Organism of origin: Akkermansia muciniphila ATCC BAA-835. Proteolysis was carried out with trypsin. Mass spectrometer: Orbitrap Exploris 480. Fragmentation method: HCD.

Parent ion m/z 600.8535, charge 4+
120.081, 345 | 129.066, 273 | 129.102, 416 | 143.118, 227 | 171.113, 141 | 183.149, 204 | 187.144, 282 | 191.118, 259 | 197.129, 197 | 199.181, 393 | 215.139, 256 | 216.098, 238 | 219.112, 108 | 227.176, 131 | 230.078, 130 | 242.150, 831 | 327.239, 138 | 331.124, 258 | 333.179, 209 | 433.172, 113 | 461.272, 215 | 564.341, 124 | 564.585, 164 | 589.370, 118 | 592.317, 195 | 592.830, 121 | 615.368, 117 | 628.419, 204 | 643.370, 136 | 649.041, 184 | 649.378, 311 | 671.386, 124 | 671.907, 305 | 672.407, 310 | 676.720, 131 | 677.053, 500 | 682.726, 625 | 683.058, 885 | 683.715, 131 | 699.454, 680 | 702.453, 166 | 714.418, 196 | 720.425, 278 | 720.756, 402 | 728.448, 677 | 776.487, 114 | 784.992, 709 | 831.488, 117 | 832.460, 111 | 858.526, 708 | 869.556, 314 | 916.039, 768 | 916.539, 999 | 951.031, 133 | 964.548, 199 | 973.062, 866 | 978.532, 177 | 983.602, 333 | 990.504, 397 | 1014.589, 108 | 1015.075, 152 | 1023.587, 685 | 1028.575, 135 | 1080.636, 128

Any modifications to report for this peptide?
None.

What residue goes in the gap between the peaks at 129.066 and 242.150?
The distance between the peaks is 113.084, which fits the residue mass of leucine or isoleucine (L/I), 113.084.

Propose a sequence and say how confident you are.
* AGLLTNDFLLLRELELKKGEK - 99%

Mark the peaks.
| m/z | ion |
|---|---|
| 333.179 | y3 |
| 461.272 | y4 |
| 589.370 | y5 |
| 197.129 | y5^3 |
| 702.453 | y6 |
| 831.488 | y7 |
| 615.368 | y10^2 |
| 671.907 | y11^2 |
| 728.448 | y12^2 |
| 784.992 | y13^2 |
| 858.526 | y14^2 |
| 916.039 | y15^2 |
| 973.062 | y16^2 |
| 649.041 | y16^3 |
| 1023.587 | y17^2 |
| 682.726 | y17^3 |
| 720.425 | y18^3 |
| 129.066 | b2 |
| 242.150 | b3 |
| 129.102 | y1-H2O |
| 776.487 | y13-NH3^2 |
| 964.548 | y16-NH3^2 |
| 1014.589 | y17-H2O^2 |
| 1015.075 | y17-NH3^2 |
| 143.118 | int(GL-CO) |
| 171.113 | int(GL) |
| 187.144 | int(LT-CO) |
| 199.181 | int(LL-CO) |
| 215.139 | int(LT) |
| 216.098 | int(TN) |
| 227.176 | int(LL) |
| 230.078 | int(ND) |
| 331.124 | int(TND) |
| 120.081 | Imm-F |
| 649.378 | y16^3+i |
| 672.407 | y11^2+i |
| 683.058 | y17^3+i |
| 720.756 | y18^3+i |
| 916.539 | y15^2+i |
Likely co-fragmented peptide: AFNGLAQVILR [z=2] - b2 219.112, y5 628.419, y6 699.454, y8 869.556, y9 983.602